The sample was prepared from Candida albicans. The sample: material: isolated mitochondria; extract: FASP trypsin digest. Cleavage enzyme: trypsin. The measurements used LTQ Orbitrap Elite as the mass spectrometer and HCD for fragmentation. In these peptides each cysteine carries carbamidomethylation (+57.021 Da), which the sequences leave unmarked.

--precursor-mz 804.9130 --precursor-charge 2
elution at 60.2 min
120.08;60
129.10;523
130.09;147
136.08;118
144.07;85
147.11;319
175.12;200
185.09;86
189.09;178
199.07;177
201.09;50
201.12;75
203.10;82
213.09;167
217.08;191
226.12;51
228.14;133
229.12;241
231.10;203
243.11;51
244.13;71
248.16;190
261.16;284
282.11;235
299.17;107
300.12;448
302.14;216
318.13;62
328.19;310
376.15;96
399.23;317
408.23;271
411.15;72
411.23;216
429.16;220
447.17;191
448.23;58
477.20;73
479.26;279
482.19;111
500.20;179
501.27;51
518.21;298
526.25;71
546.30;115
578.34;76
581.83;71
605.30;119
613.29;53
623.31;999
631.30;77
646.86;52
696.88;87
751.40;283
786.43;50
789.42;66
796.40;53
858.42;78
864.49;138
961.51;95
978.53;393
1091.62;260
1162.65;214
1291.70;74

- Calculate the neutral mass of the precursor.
  1607.811 Da, which is the difference m/z − 1.00728 multiplied by 2.

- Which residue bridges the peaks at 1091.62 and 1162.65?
  Gap 71.03: alanine (A), residue mass 71.04.

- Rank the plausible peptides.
  DTTEAINLKPDYTK
Confidence in the match: firm
Other possibilities: nothing close

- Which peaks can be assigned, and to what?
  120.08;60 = ?
129.10;523 = y1-H2O
130.09;147 = y1-NH3
136.08;118 = imm. Y
144.07;85 = ?
147.11;319 = y1
175.12;200 = ?
185.09;86 = int(PD-CO)
189.09;178 = a2
199.07;177 = b2-H2O
201.09;50 = int(EA)
201.12;75 = ?
203.10;82 = int(TT)
213.09;167 = int(PD)
217.08;191 = b2
226.12;51 = ?
228.14;133 = int(IN)
229.12;241 = ?
231.10;203 = int(TE)
243.11;51 = ?
244.13;71 = ?
248.16;190 = y2
261.16;284 = ?
282.11;235 = ?
299.17;107 = int(AIN)
300.12;448 = b3-H2O
302.14;216 = int(TEA)
318.13;62 = b3
328.19;310 = ?
376.15;96 = int(PDY)
399.23;317 = ?
408.23;271 = ?
411.15;72 = ?
411.23;216 = y3
429.16;220 = b4-H2O
447.17;191 = b4
448.23;58 = ?
477.20;73 = int(PDYT)
479.26;279 = ?
482.19;111 = ?
500.20;179 = b5-H2O
501.27;51 = ?
518.21;298 = b5
526.25;71 = y4
546.30;115 = ?
578.34;76 = ?
581.83;71 = y10++
605.30;119 = y5-H2O
613.29;53 = b6-H2O
623.31;999 = y5
631.30;77 = b6
646.86;52 = ?
696.88;87 = y12++
751.40;283 = y6
786.43;50 = ?
789.42;66 = ?
796.40;53 = precursor-NH3++
858.42;78 = b8
864.49;138 = y7
961.51;95 = y8-NH3
978.53;393 = y8
1091.62;260 = y9
1162.65;214 = y10
1291.70;74 = y11

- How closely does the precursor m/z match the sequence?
  The calculated m/z equals 804.9094; accordingly, the error equals +4.5 ppm.

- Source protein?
  Protein channel (TOM70, Q59LZ5), residues 194 to 207.

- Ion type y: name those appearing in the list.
  y1, y2, y3, y4, y5, y6, y7, y8, y9, y10, y11 and y12.